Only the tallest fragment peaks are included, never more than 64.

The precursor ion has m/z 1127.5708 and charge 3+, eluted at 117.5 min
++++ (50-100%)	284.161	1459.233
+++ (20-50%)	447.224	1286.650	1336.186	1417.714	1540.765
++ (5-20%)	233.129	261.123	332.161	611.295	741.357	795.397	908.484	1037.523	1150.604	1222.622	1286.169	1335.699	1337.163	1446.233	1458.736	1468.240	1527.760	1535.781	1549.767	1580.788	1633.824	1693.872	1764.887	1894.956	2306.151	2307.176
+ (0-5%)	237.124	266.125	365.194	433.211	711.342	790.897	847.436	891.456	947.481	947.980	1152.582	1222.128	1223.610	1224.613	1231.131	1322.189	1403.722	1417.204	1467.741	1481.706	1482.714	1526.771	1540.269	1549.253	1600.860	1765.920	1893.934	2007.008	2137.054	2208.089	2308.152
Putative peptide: TNIESLHLELSEDVLAEIEAVHQVYTYPAP (prob. 99%)
PTMs: none
Precursor mass error: +2.4 ppm
Intensity explained: 65%
Cleavages seen: 18 of 29
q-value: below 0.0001
From protein: Protein tas (tas, P0A9T4)
Taxon: Escherichia coli
Observed mass: 3379.691 Da
Residues whose order the peaks leave open: T1-I3, E4-H7, S11-D13, E19-V21, P28-P30
Peak annotations: 233.129 is internal YP-CO, 261.123 is internal YP, 266.125 is internal HQ, 284.161 is y3, 332.161 is internal YPA, 365.194 is internal VHQ, 433.211 is internal TYPA, 447.224 is y4, 711.342 is y6, 741.357 is b13^2, 790.897 is b14^2, 795.397 is b7, 847.436 is b15^2, 891.456 is b8-NH3, 908.484 is b8, 947.481 is b17^2, 947.980 is b17^2 13C, 1037.523 is b9, 1150.604 is b10, 1222.128 is b22^2, 1222.622 is b22^2 13C, 1286.169 is b23^2, 1335.699 is b24^2, 1417.204 is b25^2, 1458.736 is b26-H2O^2, 1459.233 is b26-NH3^2, 1467.741 is b26^2, 1481.706 is b13, 1482.714 is b13 13C, 1526.771 is y27^2, 1540.269 is b27-H2O^2, 1540.765 is b27-NH3^2, 1549.253 is b27^2, 1580.788 is b14, 1693.872 is b15, 1764.887 is b16, 1893.934 is b17, 2007.008 is b18, 2306.151 is b21

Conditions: The biological source of the sample is Escherichia coli. Experimental condition: strain: K-12; material: cell pellet; medium: M9 minimal medium with glucose. Digestion enzyme: trypsin. Spectra were recorded on Q Exactive Plus using HCD fragmentation.